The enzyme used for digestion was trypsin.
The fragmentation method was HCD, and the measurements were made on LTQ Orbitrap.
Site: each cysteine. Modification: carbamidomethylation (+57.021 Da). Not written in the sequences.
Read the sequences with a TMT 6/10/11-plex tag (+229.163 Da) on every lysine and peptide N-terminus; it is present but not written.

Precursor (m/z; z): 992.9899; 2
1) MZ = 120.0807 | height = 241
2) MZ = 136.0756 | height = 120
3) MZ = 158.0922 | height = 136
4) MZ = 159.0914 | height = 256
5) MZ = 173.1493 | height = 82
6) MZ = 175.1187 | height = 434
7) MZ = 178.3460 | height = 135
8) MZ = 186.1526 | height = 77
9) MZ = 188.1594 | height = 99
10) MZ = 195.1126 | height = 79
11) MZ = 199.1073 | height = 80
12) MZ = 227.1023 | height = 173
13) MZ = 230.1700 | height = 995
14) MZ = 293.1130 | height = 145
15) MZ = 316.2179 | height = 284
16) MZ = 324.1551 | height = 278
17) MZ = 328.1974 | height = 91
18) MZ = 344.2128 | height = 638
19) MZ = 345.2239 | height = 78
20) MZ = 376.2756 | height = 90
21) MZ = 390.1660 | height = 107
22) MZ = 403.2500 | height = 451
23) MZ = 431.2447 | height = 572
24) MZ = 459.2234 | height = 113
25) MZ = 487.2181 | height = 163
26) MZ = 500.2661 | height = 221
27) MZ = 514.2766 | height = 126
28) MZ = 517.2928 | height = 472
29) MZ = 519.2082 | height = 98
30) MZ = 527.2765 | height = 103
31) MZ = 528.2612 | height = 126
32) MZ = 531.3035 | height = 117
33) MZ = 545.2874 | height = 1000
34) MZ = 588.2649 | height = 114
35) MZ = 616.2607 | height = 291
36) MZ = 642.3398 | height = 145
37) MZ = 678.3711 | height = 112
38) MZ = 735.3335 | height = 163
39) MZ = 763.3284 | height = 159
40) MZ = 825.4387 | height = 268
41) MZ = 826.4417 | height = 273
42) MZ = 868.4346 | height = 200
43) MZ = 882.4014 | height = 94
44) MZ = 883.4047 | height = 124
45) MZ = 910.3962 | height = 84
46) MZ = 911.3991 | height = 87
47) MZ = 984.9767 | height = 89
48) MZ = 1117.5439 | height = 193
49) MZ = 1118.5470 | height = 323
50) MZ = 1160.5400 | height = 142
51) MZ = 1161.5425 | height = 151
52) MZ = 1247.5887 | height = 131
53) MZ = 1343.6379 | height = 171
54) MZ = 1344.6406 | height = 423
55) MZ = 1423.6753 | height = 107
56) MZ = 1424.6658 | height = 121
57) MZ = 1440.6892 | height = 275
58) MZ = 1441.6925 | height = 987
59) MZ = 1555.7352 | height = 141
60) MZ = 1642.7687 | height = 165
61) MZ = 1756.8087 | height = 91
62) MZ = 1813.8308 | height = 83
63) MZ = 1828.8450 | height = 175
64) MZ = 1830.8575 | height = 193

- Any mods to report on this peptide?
  No, none.

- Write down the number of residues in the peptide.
  Length: 14 residues.

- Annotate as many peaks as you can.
  y1 = 175.1187 | y3 = 345.2239 | y4 = 531.3035 | y5 = 678.3711 | y6 = 825.4387 | y8 = 1117.5439 | y10 = 1343.6379 | y11 = 1440.6892 | b1 = 344.2128 | b2 = 431.2447 | b3 = 545.2874 | b4 = 642.3398 | b6 = 868.4346 | b8 = 1160.5400 | y1-NH3 = 158.0922 | y3-NH3 = 328.1974 | y4-NH3 = 514.2766 | y11-NH3 = 1423.6753 | b3-H2O = 527.2765 | b3-NH3 = 528.2612 | a1 = 316.2179 | a2 = 403.2500 | a3 = 517.2928 | internal PP = 195.1126 | internal PE-CO = 199.1073 | internal PE = 227.1023 | internal EY = 293.1130 | internal PPE = 324.1551 | internal PEY = 390.1660 | internal PPEY = 487.2181 | internal PEYE = 519.2082 | internal PPEYE = 616.2607 | internal PPEYEF = 763.3284 | F immonium = 120.0807 | Y immonium = 136.0756 | W immonium = 159.0914 | cleaved tag = 230.1700 | y6 M+1 = 826.4417 | b8 M+1 = 1161.5425

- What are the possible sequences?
  NSNPPEYEFFWGLR
Probability correct: 0.99

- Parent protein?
  Melanoma-associated antigen D2 (MAGED2, Q9UNF1, Homo sapiens), residues 433 to 446; it is shared, with other genes numbering 1.

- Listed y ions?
  y1, y3, y4, y5, y6, y8, y10 and y11.